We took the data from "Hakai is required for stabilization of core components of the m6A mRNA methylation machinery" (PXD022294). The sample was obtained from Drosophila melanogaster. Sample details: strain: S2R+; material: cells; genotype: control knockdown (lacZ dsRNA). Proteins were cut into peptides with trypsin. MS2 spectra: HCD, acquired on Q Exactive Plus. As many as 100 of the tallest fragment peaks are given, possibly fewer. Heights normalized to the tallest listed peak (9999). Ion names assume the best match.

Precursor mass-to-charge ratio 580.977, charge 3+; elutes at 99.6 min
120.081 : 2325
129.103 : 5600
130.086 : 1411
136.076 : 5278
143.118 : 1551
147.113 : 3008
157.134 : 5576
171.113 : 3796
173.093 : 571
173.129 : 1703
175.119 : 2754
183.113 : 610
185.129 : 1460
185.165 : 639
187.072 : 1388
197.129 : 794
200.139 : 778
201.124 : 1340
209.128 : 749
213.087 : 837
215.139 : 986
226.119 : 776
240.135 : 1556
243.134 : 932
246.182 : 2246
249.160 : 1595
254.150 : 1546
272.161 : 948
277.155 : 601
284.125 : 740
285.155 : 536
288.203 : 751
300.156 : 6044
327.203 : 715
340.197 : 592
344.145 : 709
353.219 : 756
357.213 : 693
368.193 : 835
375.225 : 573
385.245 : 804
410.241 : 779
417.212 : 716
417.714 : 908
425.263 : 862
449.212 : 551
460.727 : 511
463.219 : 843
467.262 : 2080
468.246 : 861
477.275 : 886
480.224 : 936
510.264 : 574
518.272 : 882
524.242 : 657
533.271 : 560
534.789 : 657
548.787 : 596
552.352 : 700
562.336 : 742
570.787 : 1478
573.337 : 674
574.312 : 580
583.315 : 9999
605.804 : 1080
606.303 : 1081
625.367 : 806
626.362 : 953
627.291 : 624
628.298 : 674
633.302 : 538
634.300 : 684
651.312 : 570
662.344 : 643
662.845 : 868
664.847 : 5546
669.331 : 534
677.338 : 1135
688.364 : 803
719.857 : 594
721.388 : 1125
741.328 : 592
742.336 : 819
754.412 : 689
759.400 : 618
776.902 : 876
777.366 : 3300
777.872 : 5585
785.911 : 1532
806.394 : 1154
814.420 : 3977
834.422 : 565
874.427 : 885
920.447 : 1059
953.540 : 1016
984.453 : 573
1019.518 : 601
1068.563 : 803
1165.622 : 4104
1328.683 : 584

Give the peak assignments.
mz,ion
147.113,y1 +K
246.182,y2 +V
375.225,y3 +E
625.367,y5 +HI
754.412,y6 +E
953.540,y8 +AK
477.275,y8^2
1068.563,y9 +D
534.789,y9^2
1165.622,y10 +P
583.315,y10^2
1328.683,y11 +Y
664.847,y11^2
721.388,y12^2 +I
785.911,y13^2 +E
814.420,y14^2 +G
171.113,b2 +LG
300.156,b3 +E
129.103,y1-18
130.086,y1-17
357.213,y3-18
574.312,y10-18^2
776.902,y13-18^2
143.118,a2
272.161,a3
187.072,internal GE
200.139,internal AK
213.087,internal PD
215.139,internal EI-28
243.134,internal EI
249.160,internal IY-28
277.155,internal IY
284.125,internal PDA
463.219,internal GEIY
136.076,Y immonium

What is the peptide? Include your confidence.
LGEIYPDAKEHIEVK
ID confidence: 0.99

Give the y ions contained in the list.
y1, y2, y3, y5, y6, y8, y9, y10, y11, y12, y13 and y14.